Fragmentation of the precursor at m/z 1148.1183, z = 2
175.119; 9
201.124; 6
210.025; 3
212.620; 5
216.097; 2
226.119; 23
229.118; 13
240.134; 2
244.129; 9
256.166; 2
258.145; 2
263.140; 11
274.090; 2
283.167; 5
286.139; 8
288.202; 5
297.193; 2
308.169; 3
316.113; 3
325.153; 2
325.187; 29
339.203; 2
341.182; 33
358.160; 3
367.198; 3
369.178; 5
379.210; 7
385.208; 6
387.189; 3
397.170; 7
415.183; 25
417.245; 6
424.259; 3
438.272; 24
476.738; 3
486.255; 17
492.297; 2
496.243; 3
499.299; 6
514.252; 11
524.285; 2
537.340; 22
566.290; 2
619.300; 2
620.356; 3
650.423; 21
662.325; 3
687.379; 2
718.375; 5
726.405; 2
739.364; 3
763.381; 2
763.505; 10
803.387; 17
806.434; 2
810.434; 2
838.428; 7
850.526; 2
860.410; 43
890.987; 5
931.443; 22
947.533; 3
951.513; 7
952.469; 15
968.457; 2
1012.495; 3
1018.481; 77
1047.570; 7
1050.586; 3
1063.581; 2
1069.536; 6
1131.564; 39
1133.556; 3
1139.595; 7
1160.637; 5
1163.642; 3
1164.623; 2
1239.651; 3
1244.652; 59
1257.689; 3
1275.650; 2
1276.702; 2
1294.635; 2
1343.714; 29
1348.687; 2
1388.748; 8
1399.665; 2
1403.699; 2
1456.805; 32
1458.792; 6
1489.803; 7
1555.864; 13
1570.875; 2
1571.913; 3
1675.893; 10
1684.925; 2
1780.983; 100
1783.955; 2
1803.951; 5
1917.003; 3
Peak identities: 175.119 is y1 +R, 288.202 is y2 +I, 417.245 is y3 +E, 619.300 is y5 +SD, 803.387 is y7 +PS, 860.410 is y8 +G, 931.443 is y9 +A, 1018.481 is y10 +S, 1131.564 is y11 +I, 566.290 is y11^2, 1244.652 is y12 +L, 1343.714 is y13 +V, 1456.805 is y14 +L, 1555.864 is y15 +V, 1780.983 is y17 +PQ, 890.987 is y17^2, 229.118 is b2 +VE, 358.160 is b3 +E, 415.183 is b4 +G, 514.252 is b5 +V, 739.364 is b7 +PQ, 838.428 is b8 +V, 951.513 is b9 +L, 1050.586 is b10 +V, 397.170 is b4-H2O, 496.243 is b5-H2O, 1570.875 is b16-H2O, 201.124 is a2, 387.189 is a4, 486.255 is a5, 810.434 is a8, 216.097 is internal SAG, 226.119 is internal PQ, 286.139 is internal EGV, 316.113 is internal EEG, 325.187 is internal VPQ, 424.259 is internal VPQV, 438.272 is internal PQVL, 537.340 is internal PQVLV, 650.423 is internal PQVLVL
Candidates:
1) VEEGVPQVLVLISAGPSSDEIR at M+1 90%
Modifications: none | Backbone bonds with an ion: 17 of 21 | Protein match: Collagen alpha-3(VI) chain (COL6A3, P12111) | Location: 342-363 | Protein's organism: Homo sapiens | Neutral mass: 2294.222 Da (M+1 peak) | Order taken from the database: V1-E2, P6-Q7, P16-S17, S18-D19

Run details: This one is from Homo sapiens. The sample: material: lung tissue; clinical group: adjacent non-malignant lung tissue; method: nanoLC-MS/MS, Q Exactive Plus, data-dependent, label-free. The proteins underwent trypsin digestion. Fragmentation by HCD.